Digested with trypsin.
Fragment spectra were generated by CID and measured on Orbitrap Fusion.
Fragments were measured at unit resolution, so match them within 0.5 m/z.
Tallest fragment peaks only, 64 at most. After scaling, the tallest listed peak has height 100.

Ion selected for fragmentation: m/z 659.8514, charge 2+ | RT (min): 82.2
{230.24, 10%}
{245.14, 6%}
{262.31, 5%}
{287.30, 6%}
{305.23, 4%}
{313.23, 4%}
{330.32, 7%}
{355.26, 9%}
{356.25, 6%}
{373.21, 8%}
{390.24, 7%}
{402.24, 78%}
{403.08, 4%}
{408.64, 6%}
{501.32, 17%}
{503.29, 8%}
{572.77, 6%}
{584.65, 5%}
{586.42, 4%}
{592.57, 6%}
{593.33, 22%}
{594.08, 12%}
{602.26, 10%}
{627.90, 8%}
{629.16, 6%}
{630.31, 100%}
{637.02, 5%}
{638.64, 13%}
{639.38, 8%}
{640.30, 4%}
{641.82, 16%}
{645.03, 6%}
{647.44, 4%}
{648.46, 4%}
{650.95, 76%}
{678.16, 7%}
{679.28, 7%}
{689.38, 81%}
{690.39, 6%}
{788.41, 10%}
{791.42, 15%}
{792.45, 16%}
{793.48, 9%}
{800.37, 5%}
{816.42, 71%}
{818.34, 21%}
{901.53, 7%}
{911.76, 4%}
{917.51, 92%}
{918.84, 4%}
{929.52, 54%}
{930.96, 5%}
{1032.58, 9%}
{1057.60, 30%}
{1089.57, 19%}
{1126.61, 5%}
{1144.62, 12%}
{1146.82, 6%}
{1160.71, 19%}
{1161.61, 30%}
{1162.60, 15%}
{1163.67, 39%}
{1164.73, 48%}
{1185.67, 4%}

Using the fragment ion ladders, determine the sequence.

The precursor ion at m/z 659.8514 carries charge 2+, so its neutral mass is 1317.688 Da.

Starting from water plus a proton (19.018), the y series reads from the C-terminus:
y2 262.31: +243.29 = tentatively D + Q, or E + N, or G + W, or R + S, order unknown
y3 390.24: +127.93 = Q
y4 503.29: +113.05 = L/I
y5 689.38: +186.09 = W
y6 818.34: +128.96 = E
y7 917.51: +99.17 = V
y8 1032.58: +115.07 = D
Mass difference, last y ion to MH+: 286.12 = G with the terminal +229.16

b ladder as read from the N-terminus, with a proton (1.007) as the base:
b1 287.30: +286.29 = G with the terminal +229.16
b2 402.24: +114.94 = D
b3 501.32: +99.08 = V
b4 630.31: +128.99 = E
b5 816.42: +186.11 = W
b6 929.52: +113.10 = L/I
b7 1057.60: +128.08 = Q
b8 1144.62: +87.02 = S
The last b ion falls 156.06 short of MH+ minus water, which corresponds to R

The peptide that matches is [TMT6plex]-GDVEWIQSR, with a calculated mass of 1317.688 Da. Caveat: nothing in these steps tells L from I.

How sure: almost certain
Fragment ions: 262.31: y2; 390.24: y3; 503.29: y4; 689.38: y5; 818.34: y6; 917.51: y7; 1032.58: y8; 287.30: b1; 402.24: b2; 501.32: b3; 630.31: b4; 816.42: b5; 929.52: b6; 1057.60: b7; 1144.62: b8; 245.14: y2-NH3; 373.21: y3-NH3; 800.37: y6-H2O; 1126.61: b8-H2O; 788.41: a5; 901.53: a6; 650.95: prec-H2O++; 403.08: b2 isotope; 690.39: y5 isotope